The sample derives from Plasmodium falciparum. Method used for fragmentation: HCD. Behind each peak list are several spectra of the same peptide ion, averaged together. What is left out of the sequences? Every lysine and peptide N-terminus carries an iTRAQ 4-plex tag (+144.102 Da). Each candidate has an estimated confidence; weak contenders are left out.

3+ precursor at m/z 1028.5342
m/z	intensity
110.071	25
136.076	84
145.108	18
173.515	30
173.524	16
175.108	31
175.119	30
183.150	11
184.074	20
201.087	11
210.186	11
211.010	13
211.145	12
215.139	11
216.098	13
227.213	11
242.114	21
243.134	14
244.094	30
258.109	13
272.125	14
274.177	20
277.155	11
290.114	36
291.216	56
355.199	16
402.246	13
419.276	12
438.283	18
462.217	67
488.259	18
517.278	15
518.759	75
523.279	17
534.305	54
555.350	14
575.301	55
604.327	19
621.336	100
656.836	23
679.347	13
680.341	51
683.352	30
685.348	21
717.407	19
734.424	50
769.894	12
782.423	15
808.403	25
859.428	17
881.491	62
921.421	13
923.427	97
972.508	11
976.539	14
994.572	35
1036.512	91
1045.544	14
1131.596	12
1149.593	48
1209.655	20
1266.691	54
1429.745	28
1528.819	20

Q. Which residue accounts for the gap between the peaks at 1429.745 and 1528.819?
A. The spacing comes out at 99.074. That corresponds to valine (V), residue mass 99.068.

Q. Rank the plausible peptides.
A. STM[Oxidation]SIQDLLYGSVVYGNTLFISPYVR (0.99)

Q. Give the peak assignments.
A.
* 175.119 = y1
* 534.305 = y4
* 621.336 = y5
* 734.424 = y6
* 881.491 = y7
* 994.572 = y8
* 1209.655 = y10
* 1266.691 = y11
* 1429.745 = y12
* 1528.819 = y13
* 680.341 = b5
* 808.403 = b6
* 923.427 = b7
* 1036.512 = b8
* 1149.593 = b9
* 517.278 = y4-NH3
* 462.217 = b3-H2O
* 859.428 = b7-CH4SO
* 972.508 = b8-CH4SO
* 1131.596 = b9-H2O
* 215.139 = int TL
* 216.098 = int NT
* 244.094 = int QD
* 277.155 = int LY
* 136.076 = Imm-Y
* 145.108 = cleaved tag